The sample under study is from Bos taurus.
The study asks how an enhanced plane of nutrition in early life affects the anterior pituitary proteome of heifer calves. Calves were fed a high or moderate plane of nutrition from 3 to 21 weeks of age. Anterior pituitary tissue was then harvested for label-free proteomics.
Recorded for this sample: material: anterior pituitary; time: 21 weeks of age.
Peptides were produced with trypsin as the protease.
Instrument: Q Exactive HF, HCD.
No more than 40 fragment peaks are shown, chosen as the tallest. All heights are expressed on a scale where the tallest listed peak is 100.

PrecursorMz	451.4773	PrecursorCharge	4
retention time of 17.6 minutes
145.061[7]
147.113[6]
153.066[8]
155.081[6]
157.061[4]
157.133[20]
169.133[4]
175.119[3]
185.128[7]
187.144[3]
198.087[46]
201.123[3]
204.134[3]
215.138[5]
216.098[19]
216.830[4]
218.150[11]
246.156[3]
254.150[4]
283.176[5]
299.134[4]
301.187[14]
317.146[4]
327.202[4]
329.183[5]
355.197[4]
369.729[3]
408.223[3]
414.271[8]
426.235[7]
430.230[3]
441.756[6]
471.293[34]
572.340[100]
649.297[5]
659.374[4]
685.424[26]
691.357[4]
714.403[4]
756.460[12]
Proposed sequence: SDLEDQRVVKEEEAR (about even)
Fragment assignments: 175.12: y1, 246.16: y2, 317.15: y5^2